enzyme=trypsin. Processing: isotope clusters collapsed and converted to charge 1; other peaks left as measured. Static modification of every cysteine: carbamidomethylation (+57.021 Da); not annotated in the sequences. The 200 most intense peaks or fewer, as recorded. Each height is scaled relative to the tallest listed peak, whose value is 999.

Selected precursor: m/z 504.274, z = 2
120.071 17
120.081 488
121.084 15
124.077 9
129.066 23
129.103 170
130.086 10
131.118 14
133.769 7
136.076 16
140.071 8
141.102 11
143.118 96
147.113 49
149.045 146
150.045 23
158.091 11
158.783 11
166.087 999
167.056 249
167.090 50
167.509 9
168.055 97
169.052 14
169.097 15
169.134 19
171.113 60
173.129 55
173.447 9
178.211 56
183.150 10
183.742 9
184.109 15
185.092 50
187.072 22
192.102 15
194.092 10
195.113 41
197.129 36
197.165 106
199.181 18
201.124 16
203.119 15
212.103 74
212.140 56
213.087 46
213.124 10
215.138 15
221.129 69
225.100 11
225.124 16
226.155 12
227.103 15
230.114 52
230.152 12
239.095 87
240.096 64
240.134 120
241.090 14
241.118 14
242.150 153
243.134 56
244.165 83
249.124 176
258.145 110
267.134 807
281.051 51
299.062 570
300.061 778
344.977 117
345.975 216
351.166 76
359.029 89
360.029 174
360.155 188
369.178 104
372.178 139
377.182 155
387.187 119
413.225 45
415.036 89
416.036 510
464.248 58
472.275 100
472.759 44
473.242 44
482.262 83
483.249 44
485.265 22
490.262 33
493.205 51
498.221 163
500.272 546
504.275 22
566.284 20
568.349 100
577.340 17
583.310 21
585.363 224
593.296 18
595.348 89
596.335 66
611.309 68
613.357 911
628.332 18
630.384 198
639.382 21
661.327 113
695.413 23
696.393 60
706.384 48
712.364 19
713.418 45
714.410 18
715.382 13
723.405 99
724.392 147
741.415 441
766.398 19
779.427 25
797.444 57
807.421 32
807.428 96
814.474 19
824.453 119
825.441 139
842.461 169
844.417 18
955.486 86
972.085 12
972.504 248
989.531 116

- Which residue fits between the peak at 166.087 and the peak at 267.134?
  Spacing 101.047 -> threonine (T), residue mass 101.048.

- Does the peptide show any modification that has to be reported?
  None to report.

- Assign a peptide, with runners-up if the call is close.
  KEELLQTF
Confidence in the match: 99%
Other candidates: none found

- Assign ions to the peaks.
  166.087 = y1, 613.357 = b5, 267.134 = y2, 500.272 = b4, 120.081 = Imm-F, 741.415 = b6, 585.363 = a5, 249.124 = y2-H2O, 842.461 = b7, 377.182 = y3-H2O, 242.150 = internal LQ, 724.392 = b6-NH3, 372.178 = internal EEL, 825.441 = b7-NH3, 240.134 = b2-H2O, 387.187 = b3, 824.453 = b7-H2O, 258.145 = b2, 369.178 = b3-H2O, 472.275 = a4, 723.405 = b6-H2O, 595.348 = b5-H2O, 482.262 = b4-H2O, 212.103 = internal QT-H2O, 596.335 = b5-NH3, 243.134 = internal EL, 230.114 = internal QT, 167.090 = y1 13C, 413.225 = b7-NH3(2+), 713.418 = a6, 483.249 = b4-NH3, 490.262 = y4-H2O, 504.275 = prec(2+), 225.124 = internal EL-H2O, 215.138 = internal EL-CO, 121.084 = Imm-F 13C, 241.118 = b2-NH3, 230.152 = a2

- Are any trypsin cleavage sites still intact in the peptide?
  1 in total, after K1.

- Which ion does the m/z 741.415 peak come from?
  m/z 741.415 corresponds to b6, i.e. the first 6 residues (KEELLQ), charge 1+.

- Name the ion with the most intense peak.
  m/z 166.087 is due to y1, that is, the last residue (F), charge 1+.

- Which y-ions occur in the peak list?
  y1 and y2.